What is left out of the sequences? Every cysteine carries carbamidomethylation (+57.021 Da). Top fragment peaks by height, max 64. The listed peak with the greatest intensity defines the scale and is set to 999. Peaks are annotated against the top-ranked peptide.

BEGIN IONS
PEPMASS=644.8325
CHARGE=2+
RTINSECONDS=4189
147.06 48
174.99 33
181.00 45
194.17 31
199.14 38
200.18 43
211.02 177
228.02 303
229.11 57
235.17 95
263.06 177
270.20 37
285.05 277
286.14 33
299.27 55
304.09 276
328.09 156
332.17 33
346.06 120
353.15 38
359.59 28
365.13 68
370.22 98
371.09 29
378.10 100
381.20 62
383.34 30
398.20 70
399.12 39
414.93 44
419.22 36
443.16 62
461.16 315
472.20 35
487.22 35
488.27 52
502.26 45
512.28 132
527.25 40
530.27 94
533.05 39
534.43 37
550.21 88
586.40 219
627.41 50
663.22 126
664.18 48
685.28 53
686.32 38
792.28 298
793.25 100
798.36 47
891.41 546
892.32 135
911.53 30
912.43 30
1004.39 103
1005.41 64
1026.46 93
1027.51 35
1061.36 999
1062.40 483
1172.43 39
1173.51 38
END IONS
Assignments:
- y1, 174.99
- y2, 304.09
- y3, 419.22
- y4, 550.21
- y5, 663.22
- y5²⁺, 332.17
- y6, 792.28
- y7, 891.41
- y8, 1004.39
- y9, 1061.36
- b2, 228.02
- b3, 285.05
- b4, 398.20
- y4-NH3, 533.05
- y10-NH3, 1172.43
- y10-H2O²⁺, 586.40
- b2-NH3, 211.02
- b4-NH3, 381.20
- a2, 200.18
- a4, 370.22
- y5 13C, 664.18
- y6 13C, 793.25
- y7 13C, 892.32
- y8 13C, 1005.41
- y9 13C, 1062.40
Potential peptides:
  VQGLVEIMDER - secure, 99%
PTMs: none; Chemical formula: C54H93N15O19S; Calculated mass: 1287.6493 Da; Precursor mass error: +0.9 ppm; Share of listed intensity explained: 65%; Source protein: R-phenyllactate dehydratase, medium subunit (fldB, D6GTN5)

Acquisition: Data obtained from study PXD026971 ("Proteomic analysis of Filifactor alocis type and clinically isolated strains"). Taxon: Filifactor alocis. Recorded for this sample: material: cells; medium: fastidious anaerobe agar; time: 3 days; extract: tryptic digest (PreOmics iST). Digestion was done with trypsin. Mass spectrometer: Orbitrap Fusion. Fragmentation method: HCD. MS2 resolution: low (0.5 m/z tolerance).